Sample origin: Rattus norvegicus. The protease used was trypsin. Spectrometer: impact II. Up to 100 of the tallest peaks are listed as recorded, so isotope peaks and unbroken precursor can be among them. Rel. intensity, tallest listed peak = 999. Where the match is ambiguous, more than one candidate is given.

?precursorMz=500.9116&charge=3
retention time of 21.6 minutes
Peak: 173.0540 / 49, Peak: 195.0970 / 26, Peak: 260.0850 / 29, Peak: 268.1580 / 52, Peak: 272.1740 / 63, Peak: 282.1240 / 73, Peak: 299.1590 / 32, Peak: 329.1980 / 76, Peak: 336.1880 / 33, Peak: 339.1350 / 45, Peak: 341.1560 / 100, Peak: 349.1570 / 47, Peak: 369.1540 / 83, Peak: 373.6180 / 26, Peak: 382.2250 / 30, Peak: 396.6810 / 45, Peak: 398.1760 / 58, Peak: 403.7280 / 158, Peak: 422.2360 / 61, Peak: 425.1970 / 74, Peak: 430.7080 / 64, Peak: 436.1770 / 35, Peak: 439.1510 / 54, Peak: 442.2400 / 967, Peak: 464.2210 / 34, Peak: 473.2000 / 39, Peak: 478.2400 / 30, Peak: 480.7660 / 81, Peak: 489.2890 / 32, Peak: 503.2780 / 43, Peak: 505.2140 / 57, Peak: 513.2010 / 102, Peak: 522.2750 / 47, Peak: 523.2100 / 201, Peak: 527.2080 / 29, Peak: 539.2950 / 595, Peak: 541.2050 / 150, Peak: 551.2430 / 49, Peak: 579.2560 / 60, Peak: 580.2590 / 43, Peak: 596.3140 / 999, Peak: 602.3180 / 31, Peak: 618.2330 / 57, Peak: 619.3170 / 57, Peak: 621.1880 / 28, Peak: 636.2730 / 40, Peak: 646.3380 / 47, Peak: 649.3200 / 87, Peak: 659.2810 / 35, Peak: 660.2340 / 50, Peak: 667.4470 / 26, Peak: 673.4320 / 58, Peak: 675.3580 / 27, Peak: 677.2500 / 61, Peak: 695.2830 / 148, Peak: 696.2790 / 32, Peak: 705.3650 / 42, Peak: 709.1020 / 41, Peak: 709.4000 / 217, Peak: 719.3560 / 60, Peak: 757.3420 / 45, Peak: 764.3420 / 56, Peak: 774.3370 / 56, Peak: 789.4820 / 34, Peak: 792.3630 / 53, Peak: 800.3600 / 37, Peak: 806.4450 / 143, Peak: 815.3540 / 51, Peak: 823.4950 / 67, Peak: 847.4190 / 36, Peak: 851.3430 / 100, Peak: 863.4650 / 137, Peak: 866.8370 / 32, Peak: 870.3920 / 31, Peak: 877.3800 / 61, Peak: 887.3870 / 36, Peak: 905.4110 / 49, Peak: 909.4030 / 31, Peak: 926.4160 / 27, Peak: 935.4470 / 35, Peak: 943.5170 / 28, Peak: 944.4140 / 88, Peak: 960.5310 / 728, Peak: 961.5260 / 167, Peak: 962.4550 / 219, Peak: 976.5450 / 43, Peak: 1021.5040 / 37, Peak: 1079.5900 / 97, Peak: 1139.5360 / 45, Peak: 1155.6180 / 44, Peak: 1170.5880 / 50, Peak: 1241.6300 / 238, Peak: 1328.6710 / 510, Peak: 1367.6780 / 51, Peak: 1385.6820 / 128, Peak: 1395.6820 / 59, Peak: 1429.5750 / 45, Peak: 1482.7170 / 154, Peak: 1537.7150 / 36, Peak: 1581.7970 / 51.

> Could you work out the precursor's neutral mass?
The neutral mass is 1499.713 Da, from (m/z − 1.00728) × 3.

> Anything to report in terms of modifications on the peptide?
Yes. Mods: oxidation on P13.

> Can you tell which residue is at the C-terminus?
Arginine, i.e. R.

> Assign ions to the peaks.
173.0540 → b2
260.0850 → b3
272.1740 → y2
329.1980 → y3
339.1350 → b8-H2O^2
369.1540 → int SSGH
403.7280 → y8^2
422.2360 → int PGPIG
442.2400 → y4
480.7660 → y10^2
513.2010 → a6
522.2750 → y5-NH3
539.2950 → y5
541.2050 → b6
596.3140 → y6
677.2500 → b8-H2O
695.2830 → b8
709.4000 → y7
806.4450 → y8
863.4650 → y9
887.3870 → b10-H2O
905.4110 → b10
943.5170 → y10-NH3
944.4140 → b11-H2O
960.5310 → y10
961.5260 → y10 M+1
1241.6300 → y13
1328.6710 → y14
1367.6780 → y15-H2O
1385.6820 → y15

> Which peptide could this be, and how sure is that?
DGSSGHPGPIGPP[Oxidation]GPR 90%

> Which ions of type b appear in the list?
b2, b3, b6, b8 and b10.

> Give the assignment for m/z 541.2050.
The ion b6 accounts for m/z 541.2050: the first 6 residues (DGSSGH), charge 1+.

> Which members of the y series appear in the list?
y2, y3, y4, y5, y6, y7, y8, y9, y10, y13, y14 and y15.

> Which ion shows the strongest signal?
The ion y6 gives the peak at m/z 596.3140; it corresponds to the last 6 residues (GPPGPR), charge 1+.